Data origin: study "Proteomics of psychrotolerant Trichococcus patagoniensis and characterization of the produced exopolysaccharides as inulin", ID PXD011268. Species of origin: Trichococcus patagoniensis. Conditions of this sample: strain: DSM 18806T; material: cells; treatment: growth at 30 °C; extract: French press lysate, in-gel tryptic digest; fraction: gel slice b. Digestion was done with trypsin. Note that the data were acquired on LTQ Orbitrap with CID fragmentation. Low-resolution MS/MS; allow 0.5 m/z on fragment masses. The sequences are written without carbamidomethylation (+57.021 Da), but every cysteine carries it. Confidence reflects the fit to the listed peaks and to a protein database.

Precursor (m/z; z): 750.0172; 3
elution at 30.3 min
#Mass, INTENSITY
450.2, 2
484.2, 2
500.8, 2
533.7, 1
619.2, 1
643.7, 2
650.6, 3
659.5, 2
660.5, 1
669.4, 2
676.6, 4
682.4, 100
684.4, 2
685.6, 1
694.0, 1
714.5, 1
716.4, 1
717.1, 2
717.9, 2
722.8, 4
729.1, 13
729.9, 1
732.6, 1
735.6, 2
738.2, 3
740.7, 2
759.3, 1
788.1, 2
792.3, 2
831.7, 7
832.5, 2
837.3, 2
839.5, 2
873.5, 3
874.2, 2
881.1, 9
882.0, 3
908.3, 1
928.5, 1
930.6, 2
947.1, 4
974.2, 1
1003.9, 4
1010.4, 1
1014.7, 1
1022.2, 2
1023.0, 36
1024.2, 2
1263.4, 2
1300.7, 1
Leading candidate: QIIM[+15.9949]YTDVSDVKMEEGSMR - high
Chemical formula: C93H154N24O34S3 | Cleavages seen: 2 of 18 | Source protein: Aspartyl/glutamyl-tRNA(Asn/Gln) amidotransferase subunit B (gatB, A0A2T5IMB8) | Protein positions: 173-191 | Taxon: Trichococcus patagoniensis
Fragment ions: b7 = 881.1; y17++ = 1003.9; b7 iso1 = 882.0; y12++ = 684.4